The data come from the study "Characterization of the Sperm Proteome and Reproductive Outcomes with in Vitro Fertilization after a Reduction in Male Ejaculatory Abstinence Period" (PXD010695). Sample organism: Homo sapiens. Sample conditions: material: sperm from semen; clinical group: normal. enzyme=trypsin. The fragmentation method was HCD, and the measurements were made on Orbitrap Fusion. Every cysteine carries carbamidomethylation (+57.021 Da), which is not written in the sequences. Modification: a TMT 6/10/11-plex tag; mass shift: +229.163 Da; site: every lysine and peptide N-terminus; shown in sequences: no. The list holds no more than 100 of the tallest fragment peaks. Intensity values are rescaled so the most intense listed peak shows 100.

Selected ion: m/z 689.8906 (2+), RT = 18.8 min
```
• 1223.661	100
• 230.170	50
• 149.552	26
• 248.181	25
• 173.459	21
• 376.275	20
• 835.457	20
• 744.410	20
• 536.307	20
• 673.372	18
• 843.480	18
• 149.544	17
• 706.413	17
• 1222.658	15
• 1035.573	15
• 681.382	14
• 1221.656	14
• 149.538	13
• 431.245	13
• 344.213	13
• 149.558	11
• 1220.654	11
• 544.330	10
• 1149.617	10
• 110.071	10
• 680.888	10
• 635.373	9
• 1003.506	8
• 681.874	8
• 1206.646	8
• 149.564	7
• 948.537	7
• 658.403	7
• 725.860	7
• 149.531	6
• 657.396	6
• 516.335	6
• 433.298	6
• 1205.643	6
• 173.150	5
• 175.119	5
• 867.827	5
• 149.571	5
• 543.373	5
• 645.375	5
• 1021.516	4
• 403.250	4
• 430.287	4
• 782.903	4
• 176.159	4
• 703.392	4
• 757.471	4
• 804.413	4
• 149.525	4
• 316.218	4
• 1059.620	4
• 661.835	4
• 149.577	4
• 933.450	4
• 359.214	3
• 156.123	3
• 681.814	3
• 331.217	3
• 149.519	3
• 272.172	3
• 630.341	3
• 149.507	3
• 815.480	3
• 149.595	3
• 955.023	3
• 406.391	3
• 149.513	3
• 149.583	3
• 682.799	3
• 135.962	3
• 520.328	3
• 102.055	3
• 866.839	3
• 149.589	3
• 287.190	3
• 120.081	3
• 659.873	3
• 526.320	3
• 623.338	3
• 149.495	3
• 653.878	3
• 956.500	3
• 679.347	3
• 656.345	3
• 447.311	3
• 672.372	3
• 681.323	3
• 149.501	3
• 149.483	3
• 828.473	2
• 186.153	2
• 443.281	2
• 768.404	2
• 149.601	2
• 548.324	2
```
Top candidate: NSIEAVCK (prob. 99%)
Elemental formula: C53[13C]8H105N13[15N]2O18S | Theoretical neutral mass: 1377.7692 Da | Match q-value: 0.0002 | Residues whose order the peaks leave open: none
Peak assignments: 376.275 [y1], 536.307 [y2], 635.373 [y3], 706.413 [y4], 835.457 [y5], 948.537 [y6], 1035.573 [y7], 344.213 [b1], 431.245 [b2], 544.330 [b3], 673.372 [b4], 744.410 [b5], 843.480 [b6], 1003.506 [b7], 526.320 [b3-H2O], 656.345 [b4-NH3], 316.218 [a1], 403.250 [a2], 516.335 [a3], 645.375 [a4], 815.480 [a6], 680.888 [precursor-H2O 2+], 681.382 [precursor-NH3 2+], 102.055 [E immonium], 230.170 [intact tag]